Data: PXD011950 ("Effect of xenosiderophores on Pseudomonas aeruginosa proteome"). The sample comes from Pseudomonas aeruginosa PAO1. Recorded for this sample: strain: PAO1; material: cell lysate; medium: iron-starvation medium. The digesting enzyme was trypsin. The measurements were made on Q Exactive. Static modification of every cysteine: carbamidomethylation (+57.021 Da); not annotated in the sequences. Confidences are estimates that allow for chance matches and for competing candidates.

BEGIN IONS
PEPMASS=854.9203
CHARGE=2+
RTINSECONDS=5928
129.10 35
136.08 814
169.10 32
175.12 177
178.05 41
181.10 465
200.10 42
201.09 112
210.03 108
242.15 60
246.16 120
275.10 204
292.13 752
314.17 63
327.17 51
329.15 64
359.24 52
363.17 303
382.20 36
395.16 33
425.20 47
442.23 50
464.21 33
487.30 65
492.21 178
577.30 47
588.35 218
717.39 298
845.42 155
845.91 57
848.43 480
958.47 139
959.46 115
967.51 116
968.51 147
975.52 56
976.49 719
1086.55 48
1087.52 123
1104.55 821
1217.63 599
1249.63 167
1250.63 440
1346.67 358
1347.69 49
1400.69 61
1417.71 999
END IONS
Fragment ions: 1417.71 is y12 | 1104.55 is y9 | 136.08 is Y immonium | 292.13 is b2 | 976.49 is y8 | 1217.63 is y10 | 848.43 is y7 | 1346.67 is y11 | 363.17 is b3 | 717.39 is y6 | 588.35 is y5 | 275.10 is b2-NH3 | 492.21 is b4 | 175.12 is y1 | 958.47 is y8-H2O | 1087.52 is y9-NH3 | 246.16 is y2 | 959.46 is y8-NH3 | 201.09 is internal AE | 487.30 is y4 | 329.15 is internal QAE | 314.17 is internal AEL | 1400.69 is y12-NH3 | 242.15 is internal LQ | 845.91 is precursor-H2O²⁺ | 359.24 is y3 | 442.23 is internal QAEL | 1086.55 is y9-H2O | 200.10 is internal QA | 464.21 is a4
Best candidate: YQAELQQMETQLAR
P(correct): 0.99
Not ruled out: nothing close
Chemical formula: C72H117N21O25S | Theoretical neutral mass: 1707.8250 Da | Mass error: +0.6 ppm | Share of listed intensity explained: 80% | Cleavages seen: 12 of 13 | Source protein: Uncharacterized protein (PA2820, Q9I023)